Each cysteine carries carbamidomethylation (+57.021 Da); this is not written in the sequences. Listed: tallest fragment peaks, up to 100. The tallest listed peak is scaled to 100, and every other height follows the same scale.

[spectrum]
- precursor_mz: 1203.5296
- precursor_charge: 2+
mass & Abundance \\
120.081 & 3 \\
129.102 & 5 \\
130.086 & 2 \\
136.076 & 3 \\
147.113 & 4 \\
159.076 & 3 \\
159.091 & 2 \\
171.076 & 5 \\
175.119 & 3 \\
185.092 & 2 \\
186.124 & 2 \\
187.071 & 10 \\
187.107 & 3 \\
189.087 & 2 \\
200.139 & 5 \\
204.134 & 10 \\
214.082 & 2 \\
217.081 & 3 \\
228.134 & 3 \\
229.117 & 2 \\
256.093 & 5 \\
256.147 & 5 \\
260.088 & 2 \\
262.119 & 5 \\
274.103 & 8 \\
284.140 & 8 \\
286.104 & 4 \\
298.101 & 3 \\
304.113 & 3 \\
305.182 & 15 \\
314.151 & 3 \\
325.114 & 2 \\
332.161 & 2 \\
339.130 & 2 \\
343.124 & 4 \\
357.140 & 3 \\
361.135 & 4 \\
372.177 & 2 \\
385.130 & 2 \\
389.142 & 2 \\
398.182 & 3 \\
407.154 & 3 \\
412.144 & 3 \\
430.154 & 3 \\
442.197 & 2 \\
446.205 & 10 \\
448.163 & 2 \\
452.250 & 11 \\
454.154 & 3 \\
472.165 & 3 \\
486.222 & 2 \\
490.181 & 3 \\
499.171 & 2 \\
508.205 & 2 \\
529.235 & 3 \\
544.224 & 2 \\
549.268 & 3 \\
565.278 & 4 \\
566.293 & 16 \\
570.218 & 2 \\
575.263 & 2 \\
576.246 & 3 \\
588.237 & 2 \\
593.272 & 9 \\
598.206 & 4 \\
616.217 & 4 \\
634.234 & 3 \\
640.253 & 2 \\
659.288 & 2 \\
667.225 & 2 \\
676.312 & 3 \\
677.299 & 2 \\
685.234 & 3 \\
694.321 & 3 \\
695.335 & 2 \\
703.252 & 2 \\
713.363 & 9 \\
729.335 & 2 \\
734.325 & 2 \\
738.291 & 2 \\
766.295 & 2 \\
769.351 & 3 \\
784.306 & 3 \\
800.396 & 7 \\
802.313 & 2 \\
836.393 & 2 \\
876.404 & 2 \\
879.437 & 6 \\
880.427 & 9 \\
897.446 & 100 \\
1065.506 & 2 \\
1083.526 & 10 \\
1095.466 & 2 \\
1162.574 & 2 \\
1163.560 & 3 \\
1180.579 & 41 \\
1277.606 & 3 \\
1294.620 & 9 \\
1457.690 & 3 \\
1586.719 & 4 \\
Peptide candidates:
- GESTDGSSVEYNPWPSFNFTGK: 99%
Molecular formula: C107H148N26O38; Calculated mass: 2405.0448 Da; Precursor error: -0.1 ppm; Explained intensity: 79%; Backbone bonds with an ion: 17 of 21
Peak labels: {"120.081": "imm(F)", "129.102": "y1-18", "130.086": "y1-17", "136.076": "imm(Y)", "147.113": "y1", "159.076": "a2", "159.091": "imm(W)", "171.076": "int ST-18", "185.092": "int PS", "186.124": "y2-18", "187.071": "b2", "187.107": "y2-17", "189.087": "int ST", "204.134": "y2", "217.081": "int ES", "229.117": "int VE", "256.093": "b3-18", "256.147": "int PW-28", "260.088": "int DGS", "262.119": "int FN", "274.103": "b3", "284.140": "int PW", "286.104": "int STD-18", "304.113": "int STD", "305.182": "y3", "314.151": "int PSF-18", "332.161": "int PSF", "357.140": "b4-18", "361.135": "int STDG", "398.182": "int NPW", "407.154": "int EYN", "446.205": "int PSFN", "452.250": "y4", "472.165": "b5-18", "490.181": "b5", "549.268": "y5-17", "566.293": "y5", "593.272": "int PSFNF", "616.217": "b7-18", "634.234": "b7", "694.321": "int PSFNFT", "703.252": "b8-18", "713.363": "y6", "729.335": "int PWPSFN", "800.396": "y7", "879.437": "y8-18", "880.427": "y8-17", "897.446": "y8", "1065.506": "y9-18", "1083.526": "y9", "1162.574": "y10-18", "1163.560": "y10-17", "1180.579": "y10", "1277.606": "y11-17", "1294.620": "y11", "1457.690": "y12", "1586.719": "y13"}

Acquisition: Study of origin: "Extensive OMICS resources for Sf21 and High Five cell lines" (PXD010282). The study covers Spodoptera frugiperda and Trichoplusia ni. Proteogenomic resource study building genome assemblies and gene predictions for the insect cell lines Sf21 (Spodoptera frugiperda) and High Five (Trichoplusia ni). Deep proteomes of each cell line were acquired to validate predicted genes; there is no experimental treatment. Experimental condition: strain: Sf21; material: cells; extract: tryptic peptides, high pH reversed-phase prefractionated; method: MaxQuant Andromeda peak list, HCD FTMS. The protein sample was treated with trypsin for digestion. Charge deconvolution was applied to those fragments whose charge was readable.